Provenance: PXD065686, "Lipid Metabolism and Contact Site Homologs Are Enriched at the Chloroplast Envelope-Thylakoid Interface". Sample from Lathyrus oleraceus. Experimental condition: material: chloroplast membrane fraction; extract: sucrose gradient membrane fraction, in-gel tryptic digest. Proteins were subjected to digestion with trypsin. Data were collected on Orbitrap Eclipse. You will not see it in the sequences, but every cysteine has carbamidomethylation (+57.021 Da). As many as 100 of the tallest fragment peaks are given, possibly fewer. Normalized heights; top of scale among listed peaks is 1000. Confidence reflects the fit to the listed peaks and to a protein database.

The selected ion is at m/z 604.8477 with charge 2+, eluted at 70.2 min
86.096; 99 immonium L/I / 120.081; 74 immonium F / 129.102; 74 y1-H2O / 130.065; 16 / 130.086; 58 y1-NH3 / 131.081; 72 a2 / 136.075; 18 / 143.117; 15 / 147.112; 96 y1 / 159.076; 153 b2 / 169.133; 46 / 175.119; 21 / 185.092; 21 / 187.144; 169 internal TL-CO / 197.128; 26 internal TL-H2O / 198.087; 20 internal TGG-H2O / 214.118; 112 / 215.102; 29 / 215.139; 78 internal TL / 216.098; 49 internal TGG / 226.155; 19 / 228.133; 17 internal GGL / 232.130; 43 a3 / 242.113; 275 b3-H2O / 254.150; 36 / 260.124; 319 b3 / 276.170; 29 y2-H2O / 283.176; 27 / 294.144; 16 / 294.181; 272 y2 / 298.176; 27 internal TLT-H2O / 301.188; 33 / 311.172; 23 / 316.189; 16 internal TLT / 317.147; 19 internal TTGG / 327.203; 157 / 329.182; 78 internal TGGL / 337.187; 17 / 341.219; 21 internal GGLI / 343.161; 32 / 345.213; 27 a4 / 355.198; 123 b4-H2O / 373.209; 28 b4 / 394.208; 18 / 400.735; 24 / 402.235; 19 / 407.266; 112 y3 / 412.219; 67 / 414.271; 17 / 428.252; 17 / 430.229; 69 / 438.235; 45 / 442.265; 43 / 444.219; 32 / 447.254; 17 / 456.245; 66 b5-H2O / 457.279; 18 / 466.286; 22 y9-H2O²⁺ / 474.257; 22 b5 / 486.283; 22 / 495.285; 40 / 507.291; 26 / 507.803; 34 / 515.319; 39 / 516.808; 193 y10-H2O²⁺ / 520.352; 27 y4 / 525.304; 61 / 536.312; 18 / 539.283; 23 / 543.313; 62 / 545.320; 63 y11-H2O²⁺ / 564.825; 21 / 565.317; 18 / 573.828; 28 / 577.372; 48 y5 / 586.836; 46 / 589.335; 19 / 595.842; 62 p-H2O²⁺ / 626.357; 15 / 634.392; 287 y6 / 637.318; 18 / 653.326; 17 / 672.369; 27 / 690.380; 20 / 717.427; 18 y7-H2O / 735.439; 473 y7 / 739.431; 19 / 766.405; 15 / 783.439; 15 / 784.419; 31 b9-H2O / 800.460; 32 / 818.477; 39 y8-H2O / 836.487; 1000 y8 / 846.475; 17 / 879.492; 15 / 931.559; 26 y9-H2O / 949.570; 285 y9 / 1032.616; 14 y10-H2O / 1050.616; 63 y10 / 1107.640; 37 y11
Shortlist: {"TGTLTTGGLIFK": "very strong, 99%"}
Modified residues: none; Error: -0.3 ppm; Share of listed intensity explained: 75%; Protein match: Cadmium/zinc-transporting ATPase hma1 (KIW84_042571, A0A9D4XBI5); Protein positions: 456-467; Precursor neutral mass: 1207.681 Da; Order not shown by the fragments: none